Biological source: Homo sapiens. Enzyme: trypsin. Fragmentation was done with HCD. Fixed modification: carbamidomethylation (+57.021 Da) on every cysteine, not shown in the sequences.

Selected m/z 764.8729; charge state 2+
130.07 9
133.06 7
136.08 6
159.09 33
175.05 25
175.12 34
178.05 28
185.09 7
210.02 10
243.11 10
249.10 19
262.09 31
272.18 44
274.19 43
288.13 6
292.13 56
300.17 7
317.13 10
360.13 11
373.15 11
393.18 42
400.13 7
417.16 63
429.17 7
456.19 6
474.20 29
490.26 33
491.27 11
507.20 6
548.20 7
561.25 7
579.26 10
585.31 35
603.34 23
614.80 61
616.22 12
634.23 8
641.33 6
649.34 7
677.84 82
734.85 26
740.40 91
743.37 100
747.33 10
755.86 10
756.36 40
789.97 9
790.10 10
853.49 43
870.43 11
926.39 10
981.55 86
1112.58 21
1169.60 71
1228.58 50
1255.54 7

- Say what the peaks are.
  {"y1 +R": 175.12, "y2 +V": 274.19, "y4 +SE": 490.26, "y5 +L": 603.34, "y6 +H": 740.40, "y7 +I": 853.49, "y9 +GA": 981.55, "y9++": 491.27, "y10 +M": 1112.58, "y11 +G": 1169.60, "y11++": 585.31, "y12++ +Q": 649.34, "y13++ +G": 677.84, "b1 +(+43.01)-M": 175.05, "b3 +GQ": 360.13, "b4 +G": 417.16, "b5 +M": 548.20, "b9": 926.39, "b12 +LSE": 1255.54, "b4-NH3": 400.13, "prec-H2O++": 755.86, "prec-NH3++": 756.36, "GQG internal": 243.11, "QGM internal": 317.13}

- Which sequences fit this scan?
  (+43.01)-MGQGMGAIHLSEVR
Confidence: 90%
Could also be: none in contention